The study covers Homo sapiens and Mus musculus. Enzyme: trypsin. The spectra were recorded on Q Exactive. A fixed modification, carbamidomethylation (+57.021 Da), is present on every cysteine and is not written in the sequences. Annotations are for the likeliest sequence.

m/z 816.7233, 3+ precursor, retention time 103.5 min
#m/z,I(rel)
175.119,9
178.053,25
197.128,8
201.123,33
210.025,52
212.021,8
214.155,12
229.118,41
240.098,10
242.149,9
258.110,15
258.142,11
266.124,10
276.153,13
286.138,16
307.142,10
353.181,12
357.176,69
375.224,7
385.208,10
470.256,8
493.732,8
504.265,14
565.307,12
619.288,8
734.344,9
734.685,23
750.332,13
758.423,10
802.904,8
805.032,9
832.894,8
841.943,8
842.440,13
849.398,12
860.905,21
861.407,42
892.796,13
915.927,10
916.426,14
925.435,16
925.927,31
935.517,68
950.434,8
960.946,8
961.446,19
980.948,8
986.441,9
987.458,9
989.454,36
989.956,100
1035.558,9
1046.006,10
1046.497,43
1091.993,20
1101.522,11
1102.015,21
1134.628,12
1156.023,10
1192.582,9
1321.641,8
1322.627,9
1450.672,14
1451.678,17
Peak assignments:
  276.15 y2
  375.22 y3
  504.27 y4
  619.29 y5
  750.33 y6
  849.40 y7
  1192.58 y10
  1321.64 y11
  1450.67 y12
  860.91 y15(2+)
  925.44 y16(2+)
  960.95 y17(2+)
  989.45 y18(2+)
  1046.01 y19(2+)
  229.12 b2
  357.18 b3
  470.26 b4
  258.14 y2-18
  916.43 y16-18(2+)
  980.95 y18-17(2+)
  1101.52 y20-17(2+)
  201.12 a2
  240.10 int GAE-18
  242.15 int LGA
  258.11 int GAE
  861.41 y15(2+) 13C
  961.45 y17(2+) 13C
  989.96 y18(2+) 13C
  1102.02 y20-17(2+) 13C
  1451.68 y12 13C
Likeliest peptide: VEQLGAEGNVEESQKVMDEVEK selected as M+1
Match confidence: 65%
Other contenders: VEQLGAEGN[Deamidated]VEESQKVMDEVEK (confidence 20%); anything else (confidence 15%)
Either deamidation, or the instrument picked a heavier isotope.